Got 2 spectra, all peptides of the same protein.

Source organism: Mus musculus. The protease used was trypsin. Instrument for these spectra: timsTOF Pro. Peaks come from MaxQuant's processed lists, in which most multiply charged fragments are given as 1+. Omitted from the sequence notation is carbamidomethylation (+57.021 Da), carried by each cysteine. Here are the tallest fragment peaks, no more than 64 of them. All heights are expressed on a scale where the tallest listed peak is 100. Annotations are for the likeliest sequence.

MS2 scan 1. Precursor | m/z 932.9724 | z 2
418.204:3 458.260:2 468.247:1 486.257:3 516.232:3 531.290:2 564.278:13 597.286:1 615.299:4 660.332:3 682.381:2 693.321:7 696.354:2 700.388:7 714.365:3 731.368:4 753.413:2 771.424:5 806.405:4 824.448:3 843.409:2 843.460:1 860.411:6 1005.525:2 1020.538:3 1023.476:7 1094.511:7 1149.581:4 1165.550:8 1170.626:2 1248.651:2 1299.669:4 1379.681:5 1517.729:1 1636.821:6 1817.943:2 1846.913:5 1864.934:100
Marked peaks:
mz,ion
418.204,y(4)+
531.290,y(5)+
660.332,y(6)+
731.368,y(7)+
860.411,y(8)+
1023.476,y(9)+
1094.511,y(10)+
1165.550,y(11)+
1379.681,y(12)+
1636.821,y(15)+
486.257,b(5)+
700.388,b(6)+
771.424,b(7)+
1005.525,b(9)+
468.247,b(5)-H2O+
682.381,b(6)-H2O+
753.413,b(7)-H2O+
824.448,b(8)-H2O+
458.260,a(5)+
1864.934,precursor+
Peptide call: EVSGIK[+86.0368]AAYEAELGDAR, 90%

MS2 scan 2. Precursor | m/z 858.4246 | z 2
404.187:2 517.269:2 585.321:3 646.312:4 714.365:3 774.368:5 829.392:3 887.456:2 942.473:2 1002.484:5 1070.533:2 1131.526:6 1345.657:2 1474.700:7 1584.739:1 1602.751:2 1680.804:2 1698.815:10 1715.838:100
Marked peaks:
mz,ion
404.187,y(3)+
517.269,y(4)+
646.312,y(5)+
774.368,y(6)+
887.456,y(7)+
1002.484,y(8)+
1131.526,y(9)+
1345.657,y(10)+
1474.700,y(11)+
1602.751,y(12)+
585.321,b(4)+
714.365,b(5)+
829.392,b(6)+
942.473,b(7)+
1070.533,b(8)+
1584.739,y(12)-H2O+
1715.838,precursor+
Peptide call: LQEK[+86.0368]EDLQELNDR, 90%

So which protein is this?
Prelamin-A/C (Lmna, P48678).

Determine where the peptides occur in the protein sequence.
LQEKEDLQELNDR (29-41), EVSGIKAAYEAELGDAR (73-89).

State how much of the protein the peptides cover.
Coverage by residue: 30 of 665 (5%).